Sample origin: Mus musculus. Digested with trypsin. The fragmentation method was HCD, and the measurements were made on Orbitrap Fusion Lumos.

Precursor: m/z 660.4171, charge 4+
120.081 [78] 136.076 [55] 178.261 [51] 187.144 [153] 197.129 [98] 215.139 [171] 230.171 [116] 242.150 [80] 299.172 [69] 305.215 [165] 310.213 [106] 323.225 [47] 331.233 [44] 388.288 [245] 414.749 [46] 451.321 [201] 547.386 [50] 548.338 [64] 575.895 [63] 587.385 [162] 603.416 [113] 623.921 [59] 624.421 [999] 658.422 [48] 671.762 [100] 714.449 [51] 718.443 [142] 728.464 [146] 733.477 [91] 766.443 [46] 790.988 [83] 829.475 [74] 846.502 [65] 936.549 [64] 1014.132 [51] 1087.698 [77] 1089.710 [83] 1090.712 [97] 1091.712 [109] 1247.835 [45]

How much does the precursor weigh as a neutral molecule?
In daltons, 2637.639, from (m/z − 1.00728) × 4.

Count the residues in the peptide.
Residue count: 16.

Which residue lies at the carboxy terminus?
Lysine (K).

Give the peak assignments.
451.321,y1 +K[+304.2071]
331.233,y3^2 +PL
547.386,y4^2 +K[+304.2071]
575.895,y5^2 +G
1247.835,y6 +P
624.421,y6^2
733.477,y8^2 +FA
790.988,y9^2 +D
671.762,y10^3 +K[+304.2071]
728.464,y12^3 +GL
215.139,b2 +LT
197.129,b2-18
310.213,b3-18
187.144,a2
242.150,internal IQ
299.172,internal IQG
548.338,internal K[+304.2071]D
587.385,internal PGK[+304.2071]
603.416,internal GLK[+304.2071]
658.422,internal APGK[+304.2071]
718.443,internal GLK[+304.2071]D
766.443,internal K[+304.2071]DFA
120.081,immonium F
305.215,tag ion

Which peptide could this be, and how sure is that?
1. LTIQGLK[+304.2071]DFAPGK[+304.2071]PLK[+304.2071] [99%]

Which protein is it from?
Aconitate hydratase, mitochondrial (Aco2, Q99KI0), residues 724 to 739.

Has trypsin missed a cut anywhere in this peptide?
Missed sites: 1, after K7.

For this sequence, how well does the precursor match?
The calculated m/z is 660.4174, so the error is -0.4 ppm.